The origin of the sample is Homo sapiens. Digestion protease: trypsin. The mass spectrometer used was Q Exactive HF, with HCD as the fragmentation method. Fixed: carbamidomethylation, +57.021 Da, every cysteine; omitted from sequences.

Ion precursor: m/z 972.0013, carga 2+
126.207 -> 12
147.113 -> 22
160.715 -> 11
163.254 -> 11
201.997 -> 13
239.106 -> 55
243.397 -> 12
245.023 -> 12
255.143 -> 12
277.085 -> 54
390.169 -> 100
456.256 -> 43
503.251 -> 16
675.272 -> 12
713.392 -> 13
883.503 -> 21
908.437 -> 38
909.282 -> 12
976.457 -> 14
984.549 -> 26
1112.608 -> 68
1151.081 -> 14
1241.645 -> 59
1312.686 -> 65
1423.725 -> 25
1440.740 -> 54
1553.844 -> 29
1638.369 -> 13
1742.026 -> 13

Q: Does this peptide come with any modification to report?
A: Affirmative: oxidation on M1.

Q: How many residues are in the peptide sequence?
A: The peptide is 19 residues long.

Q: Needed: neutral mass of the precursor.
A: 1941.988 Da [(m/z − 1.00728) × 2].

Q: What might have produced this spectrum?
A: M[+15.9949]ELLQAEGATAVTGVPSPR
P(correct): 99%
Not ruled out: n/a

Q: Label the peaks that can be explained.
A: 255.14 -> y2-NH3; 277.09 -> b2; 390.17 -> b3; 456.26 -> y4; 503.25 -> b4; 713.39 -> y7; 883.50 -> y9; 984.55 -> y10; 1112.61 -> y12; 1241.65 -> y13; 1312.69 -> y14; 1423.73 -> y15-NH3; 1440.74 -> y15; 1553.84 -> y16

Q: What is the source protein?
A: Myotonin-protein kinase (DMPK, Q09013), residues 524 to 542.

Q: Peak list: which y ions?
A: y4, y7, y9, y10, y12, y13, y14, y15 and y16.

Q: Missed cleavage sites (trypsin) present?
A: No site was missed.

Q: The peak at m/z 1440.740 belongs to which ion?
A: m/z 1440.740 is due to y15, that is, the last 15 residues (QAEGATAVTGVPSPR), charge 1+.